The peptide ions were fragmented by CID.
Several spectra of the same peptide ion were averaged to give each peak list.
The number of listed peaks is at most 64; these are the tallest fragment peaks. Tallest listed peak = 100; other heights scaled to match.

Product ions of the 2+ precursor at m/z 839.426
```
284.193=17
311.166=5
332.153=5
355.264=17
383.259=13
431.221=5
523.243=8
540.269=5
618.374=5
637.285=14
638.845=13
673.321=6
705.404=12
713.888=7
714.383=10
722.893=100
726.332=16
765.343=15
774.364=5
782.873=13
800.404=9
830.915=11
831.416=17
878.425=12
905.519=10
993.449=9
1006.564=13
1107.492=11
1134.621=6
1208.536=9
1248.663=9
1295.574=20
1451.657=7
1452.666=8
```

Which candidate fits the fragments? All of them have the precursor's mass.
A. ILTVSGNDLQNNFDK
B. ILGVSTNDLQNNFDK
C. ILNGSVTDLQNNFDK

Answer: B (ILGVSTNDLQNNFDK). Matched b and y fragment ions: 10 for A, 14 for B and 9 for C.

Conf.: 0.99
Peaks accounted for:
  1295.574 y11+
  284.193 b3+
  355.264 a4+
  726.332 y13++
  765.343 y6+
  637.285 y5+
  383.259 b4+
  782.873 y14++
  878.425 y7+
  1107.492 y9+
  1208.536 y10+
  993.449 y8+
  800.404 b8+
  523.243 y4+
  1452.666 y13+ isotope
  1451.657 y13+
  774.364 y14-NH3++